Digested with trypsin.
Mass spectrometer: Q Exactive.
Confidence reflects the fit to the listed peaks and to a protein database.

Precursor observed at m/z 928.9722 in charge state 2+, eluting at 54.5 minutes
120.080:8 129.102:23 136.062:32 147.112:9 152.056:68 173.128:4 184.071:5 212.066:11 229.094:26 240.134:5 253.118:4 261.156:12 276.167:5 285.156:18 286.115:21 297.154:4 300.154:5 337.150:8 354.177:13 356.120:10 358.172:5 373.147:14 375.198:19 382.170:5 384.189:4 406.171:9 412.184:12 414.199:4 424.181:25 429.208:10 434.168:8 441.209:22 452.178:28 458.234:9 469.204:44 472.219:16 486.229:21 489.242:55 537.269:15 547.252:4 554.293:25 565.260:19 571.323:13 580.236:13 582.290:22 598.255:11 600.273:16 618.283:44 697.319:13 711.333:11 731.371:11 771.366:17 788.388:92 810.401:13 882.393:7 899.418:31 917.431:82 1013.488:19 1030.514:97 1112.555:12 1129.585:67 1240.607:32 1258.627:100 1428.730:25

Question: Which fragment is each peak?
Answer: y1 +K 147.112, y2 +N 261.156, y3 +N 375.198, y4 +N 489.242, y5 +E 618.283, y6 +L 731.371, y7 +G 788.388, y8 +E 917.431, y9 +I 1030.514, y10 +V 1129.585, y11 +E 1258.627, y13 +GI 1428.730, b4 429.208, b5 +G 486.229, y1-H2O 129.102, y3-NH3 358.172, y4-NH3 472.219, y5-H2O 600.273, y7-NH3 771.366, y8-H2O 899.418, y9-NH3 1013.488, y10-NH3 1112.555, y11-H2O 1240.607, b3-H2O 297.154, b4-NH3 412.184, b5-NH3 469.204, b6-NH3 582.290, b7-NH3 711.333, b8-NH3 810.401, a2 173.128, a5 458.234, internal-NN 229.094, internal-NGI 285.156, internal-NNG 286.115, internal-GIE 300.154, internal-SNNG 373.147, internal-NGIE 414.199

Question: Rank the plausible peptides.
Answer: LSNNGIEVIEGLENNNK (prob. 0.99)

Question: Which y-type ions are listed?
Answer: y1, y2, y3, y4, y5, y6, y7, y8, y9, y10, y11 and y13.

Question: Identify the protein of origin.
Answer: Protein phosphatase 1 regulatory subunit 7 (Ppp1r7, Q3UM45), residues 260 to 276.

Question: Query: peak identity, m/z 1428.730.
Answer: m/z 1428.730 is labelled y13, which refers to the last 13 residues (GIEVIEGLENNNK), charge 1+.

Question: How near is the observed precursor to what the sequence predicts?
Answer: The theoretical m/z is 928.9711, which gives an error of +1.2 ppm.